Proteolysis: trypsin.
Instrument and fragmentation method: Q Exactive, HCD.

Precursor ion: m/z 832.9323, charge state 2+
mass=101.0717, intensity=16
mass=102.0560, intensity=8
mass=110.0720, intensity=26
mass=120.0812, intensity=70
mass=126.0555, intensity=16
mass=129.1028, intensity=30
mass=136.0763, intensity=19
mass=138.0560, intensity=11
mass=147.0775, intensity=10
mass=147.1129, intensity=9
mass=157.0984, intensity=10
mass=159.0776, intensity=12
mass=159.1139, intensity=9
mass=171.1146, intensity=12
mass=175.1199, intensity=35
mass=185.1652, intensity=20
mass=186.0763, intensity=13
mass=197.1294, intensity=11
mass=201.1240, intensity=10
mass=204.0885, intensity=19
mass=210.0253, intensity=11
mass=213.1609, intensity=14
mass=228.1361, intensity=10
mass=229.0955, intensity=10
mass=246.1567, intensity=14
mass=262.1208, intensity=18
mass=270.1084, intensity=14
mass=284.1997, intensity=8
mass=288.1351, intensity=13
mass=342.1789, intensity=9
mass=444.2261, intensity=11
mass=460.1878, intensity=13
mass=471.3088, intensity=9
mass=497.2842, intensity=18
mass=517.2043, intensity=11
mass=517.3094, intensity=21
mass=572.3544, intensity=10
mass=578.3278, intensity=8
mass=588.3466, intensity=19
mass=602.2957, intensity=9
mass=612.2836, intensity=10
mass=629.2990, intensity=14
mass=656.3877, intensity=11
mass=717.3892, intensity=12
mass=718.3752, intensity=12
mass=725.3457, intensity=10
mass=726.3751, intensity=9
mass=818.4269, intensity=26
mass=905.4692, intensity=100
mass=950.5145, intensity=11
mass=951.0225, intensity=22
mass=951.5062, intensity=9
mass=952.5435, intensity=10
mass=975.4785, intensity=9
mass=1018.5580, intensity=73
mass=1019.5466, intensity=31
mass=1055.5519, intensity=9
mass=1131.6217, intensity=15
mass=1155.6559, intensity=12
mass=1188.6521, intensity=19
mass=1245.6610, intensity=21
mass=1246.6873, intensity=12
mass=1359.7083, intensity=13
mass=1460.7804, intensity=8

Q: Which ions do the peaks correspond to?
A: Imm-E (102.0560) | Imm-F (120.0812) | b2 (159.0776) | internal-GL (171.1146) | y1 (175.1199) | internal-LS (201.1240) | internal-GGL (228.1361) | internal-NGG (229.0955) | y2 (246.1567) | internal-FN (262.1208) | b3-18 (288.1351) | internal-NGGL (342.1789) | y9-18^2 (444.2261) | b5-17 (460.1878) | b6-17 (517.2043) | y5 (517.3094) | y6 (588.3466) | b7-18 (629.2990) | y7 (717.3892) | y8 (818.4269) | y9 (905.4692) | y10 (1018.5580) | y11 (1131.6217) | y12 (1188.6521) | y13 (1245.6610) | y14 (1359.7083)

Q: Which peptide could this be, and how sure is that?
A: GTFNGGLLSTEAGTLAR, 0.99